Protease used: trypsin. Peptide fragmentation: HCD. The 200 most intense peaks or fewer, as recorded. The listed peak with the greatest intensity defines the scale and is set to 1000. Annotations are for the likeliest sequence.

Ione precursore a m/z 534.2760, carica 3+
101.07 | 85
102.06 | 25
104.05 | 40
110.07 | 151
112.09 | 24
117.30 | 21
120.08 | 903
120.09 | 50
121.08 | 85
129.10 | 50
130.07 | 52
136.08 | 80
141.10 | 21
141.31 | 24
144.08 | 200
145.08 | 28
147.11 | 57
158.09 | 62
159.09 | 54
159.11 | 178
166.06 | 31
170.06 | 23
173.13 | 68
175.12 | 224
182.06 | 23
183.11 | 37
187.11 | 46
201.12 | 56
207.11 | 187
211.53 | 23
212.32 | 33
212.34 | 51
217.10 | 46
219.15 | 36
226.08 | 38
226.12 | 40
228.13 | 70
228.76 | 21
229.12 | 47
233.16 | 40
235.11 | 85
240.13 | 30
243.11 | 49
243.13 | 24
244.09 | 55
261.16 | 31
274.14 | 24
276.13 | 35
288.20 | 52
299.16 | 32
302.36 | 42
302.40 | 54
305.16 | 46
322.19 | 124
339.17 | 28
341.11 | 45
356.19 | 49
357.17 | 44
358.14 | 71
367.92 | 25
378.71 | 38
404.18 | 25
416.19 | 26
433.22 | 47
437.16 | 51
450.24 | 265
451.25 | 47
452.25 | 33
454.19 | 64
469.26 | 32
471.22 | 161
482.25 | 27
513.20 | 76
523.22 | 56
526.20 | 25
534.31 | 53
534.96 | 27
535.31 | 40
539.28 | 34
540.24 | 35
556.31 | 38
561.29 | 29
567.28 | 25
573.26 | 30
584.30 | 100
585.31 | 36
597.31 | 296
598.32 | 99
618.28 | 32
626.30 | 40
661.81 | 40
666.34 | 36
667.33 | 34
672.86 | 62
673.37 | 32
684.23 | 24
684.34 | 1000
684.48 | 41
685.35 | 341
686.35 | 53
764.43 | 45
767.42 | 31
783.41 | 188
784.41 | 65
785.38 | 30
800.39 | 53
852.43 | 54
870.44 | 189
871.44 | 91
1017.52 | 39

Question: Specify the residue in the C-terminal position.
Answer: R (arginine).

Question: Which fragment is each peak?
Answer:
175.12,y1
322.19,y2
450.24,y3
597.31,y4
299.16,y4^2
684.34,y5
783.41,y6
870.44,y7
1017.52,y8
228.13,b2
356.19,b3
471.22,b4
584.30,b5
158.09,y1-NH3
305.16,y2-NH3
433.22,y3-NH3
666.34,y5-H2O
852.43,y7-H2O
339.17,b3-NH3
454.19,b4-NH3
567.28,b5-NH3
800.39,b7-H2O
556.31,a5
159.11,internal-SV-CO
187.11,internal-SV
201.12,internal-DL-CO
207.11,internal-FS-CO
217.10,internal-FS-H2O
229.12,internal-DL
233.16,internal-LF-CO
235.11,internal-FS
243.11,internal-NQ
244.09,internal-QD
261.16,internal-LF
274.14,internal-SVS
276.13,internal-FQ
357.17,internal-QDL
358.14,internal-NQD
101.07,Imm-Q
112.09,Imm-R-NH3
120.08,Imm-F
121.08,Imm-F iso1
451.25,y3 iso1
585.31,b5 iso1
598.32,y4 iso1
685.35,y5 iso1
686.35,y5 iso2
784.41,y6 iso1
871.44,y7 iso1

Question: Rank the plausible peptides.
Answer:
- LNQDLFSVSFQFR	99%

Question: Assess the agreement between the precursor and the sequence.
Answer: Since the calculated m/z is 534.2755, the error works out to +1.0 ppm.

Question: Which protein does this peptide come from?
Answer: Contactin-associated protein-like 2 (Cntnap2, Q9CPW0, Mus musculus), residues 390 to 402 (other genes whose proteins hold it: 1).

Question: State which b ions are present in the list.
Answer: b2, b3, b4 and b5.